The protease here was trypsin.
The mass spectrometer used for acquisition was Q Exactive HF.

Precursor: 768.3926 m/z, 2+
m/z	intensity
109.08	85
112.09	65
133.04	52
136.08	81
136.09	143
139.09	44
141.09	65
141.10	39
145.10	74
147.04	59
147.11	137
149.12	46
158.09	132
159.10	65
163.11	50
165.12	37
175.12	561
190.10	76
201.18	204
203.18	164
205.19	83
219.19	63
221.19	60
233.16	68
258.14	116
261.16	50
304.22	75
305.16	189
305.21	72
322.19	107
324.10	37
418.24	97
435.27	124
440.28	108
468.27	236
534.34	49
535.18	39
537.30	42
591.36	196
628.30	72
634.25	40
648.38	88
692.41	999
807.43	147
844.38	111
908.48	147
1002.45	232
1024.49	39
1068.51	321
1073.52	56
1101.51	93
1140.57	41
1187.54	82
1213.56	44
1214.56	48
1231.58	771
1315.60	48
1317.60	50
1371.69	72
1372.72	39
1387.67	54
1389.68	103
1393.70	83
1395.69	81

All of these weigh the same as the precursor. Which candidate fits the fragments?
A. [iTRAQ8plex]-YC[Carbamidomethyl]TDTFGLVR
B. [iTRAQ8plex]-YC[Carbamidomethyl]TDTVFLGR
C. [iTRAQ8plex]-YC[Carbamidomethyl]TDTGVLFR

C, peptide [iTRAQ8plex]-YC[Carbamidomethyl]TDTGVLFR.

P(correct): 99%
Matched peaks:
imm. R-17 112.09
imm. C(cam) 133.04
imm. Y 136.08
y1-17 158.09
y1 175.12
int(LF-28) 233.16
int(TGV) 258.14
int(LF) 261.16
y2-17 305.16
y2 322.19
y3-17 418.24
y3 435.27
a1 440.28
b1 468.27
y4 534.34
y5 591.36
y6 692.41
y7 807.43
b4 844.38
y8 908.48
b6 1002.45
y9 1068.51
a7 1073.52
b7 1101.51